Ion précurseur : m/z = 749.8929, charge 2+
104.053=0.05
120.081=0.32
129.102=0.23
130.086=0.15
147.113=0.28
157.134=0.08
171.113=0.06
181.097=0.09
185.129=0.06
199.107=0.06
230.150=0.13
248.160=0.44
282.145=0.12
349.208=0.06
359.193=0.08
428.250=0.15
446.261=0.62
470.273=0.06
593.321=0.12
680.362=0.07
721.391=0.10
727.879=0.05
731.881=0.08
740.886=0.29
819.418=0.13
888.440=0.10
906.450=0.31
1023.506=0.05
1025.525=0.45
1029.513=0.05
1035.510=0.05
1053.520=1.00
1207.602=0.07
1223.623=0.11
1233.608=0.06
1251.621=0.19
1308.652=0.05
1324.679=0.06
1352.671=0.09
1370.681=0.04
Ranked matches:
  ALERMFASFPTTK	very high, 99%
Share of listed intensity explained: 88%; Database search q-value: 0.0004; Peptide ends: one end was not made by the enzyme
Assigned peaks: y1 147.11; y2 248.16; y3 349.21; y4 446.26; y6 680.36; y9 1029.51; b2 185.13; b4 470.27; b7 819.42; b8 906.45; b9 1053.52; b11 1251.62; b12 1352.67; y1-H2O 129.10; y1-NH3 130.09; y2-H2O 230.15; y4-H2O 428.25; b8-H2O 888.44; b9-H2O 1035.51; b11-H2O 1233.61; a2 157.13; a9 1025.53; a11 1223.62; a12 1324.68; precursor-H2O^2+ 740.89; int PT-CO 171.11; int PT-H2O 181.10; int PT 199.11; Imm-M 104.05; Imm-F 120.08

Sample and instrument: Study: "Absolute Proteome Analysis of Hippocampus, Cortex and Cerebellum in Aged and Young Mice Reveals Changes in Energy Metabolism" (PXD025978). The sample analysed here came from Mus musculus. Sample conditions: strain: C57BL/10J; extract: SDS lysate, MED FASP LysC and trypsin digest. Proteins were subjected to digestion with trypsin. Spectra from Q Exactive HF, fragmentation method HCD.